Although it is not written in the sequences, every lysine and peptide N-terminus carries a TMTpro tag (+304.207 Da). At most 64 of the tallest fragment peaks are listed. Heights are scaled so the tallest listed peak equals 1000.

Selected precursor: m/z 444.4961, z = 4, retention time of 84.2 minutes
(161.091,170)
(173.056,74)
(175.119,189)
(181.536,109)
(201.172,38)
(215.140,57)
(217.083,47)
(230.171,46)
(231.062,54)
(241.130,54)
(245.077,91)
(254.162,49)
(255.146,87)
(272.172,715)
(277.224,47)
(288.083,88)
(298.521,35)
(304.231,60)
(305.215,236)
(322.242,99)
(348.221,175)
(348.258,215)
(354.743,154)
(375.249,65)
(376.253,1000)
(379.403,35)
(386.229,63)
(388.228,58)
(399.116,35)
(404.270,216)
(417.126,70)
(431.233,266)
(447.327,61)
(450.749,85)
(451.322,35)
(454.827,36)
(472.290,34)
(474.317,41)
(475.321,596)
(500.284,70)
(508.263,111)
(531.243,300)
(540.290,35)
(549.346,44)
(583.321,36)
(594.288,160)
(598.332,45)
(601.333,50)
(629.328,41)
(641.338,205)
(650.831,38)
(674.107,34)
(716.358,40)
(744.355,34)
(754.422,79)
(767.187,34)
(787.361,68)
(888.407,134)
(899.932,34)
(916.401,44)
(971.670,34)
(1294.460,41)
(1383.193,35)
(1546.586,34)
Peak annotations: 173.056 is int. GD | 175.119 is y1 | 215.140 is int. IT | 217.083 is int. DE-28 | 231.062 is int. DD | 245.077 is int. DE | 254.162 is y2-18 | 255.146 is y2-17 | 272.172 is y2 | 288.083 is int. GDD | 305.215 is cleaved tag | 348.258 is a1 | 376.253 is b1 | 386.229 is y6^2 | 417.126 is int. GDDE | 447.327 is a2 | 450.749 is y7^2 | 475.321 is b2 | 500.284 is int. EITR | 508.263 is y8^2 | 540.290 is y4-17 | 594.288 is y10^2 | 641.338 is y5-17 | 650.831 is y11^2 | 754.422 is y6-17
Top candidate: AVLGDDEITREPR
Match probability: 99%
Next best: none close
Chemical formula: C69[13C]7H128N20[15N]2O26; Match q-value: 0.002; Source protein: Disks large homolog 1 (Dlg1, Q811D0); Organism: Mus musculus; Precursor neutral mass: 1773.955 Da; Residues the ladder does not order: G4-D5, I8-E11

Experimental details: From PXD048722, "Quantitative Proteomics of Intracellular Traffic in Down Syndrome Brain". The sample under study is from Mus musculus. Digestion of the proteins employed trypsin. Mass spectrometer used: Orbitrap Fusion.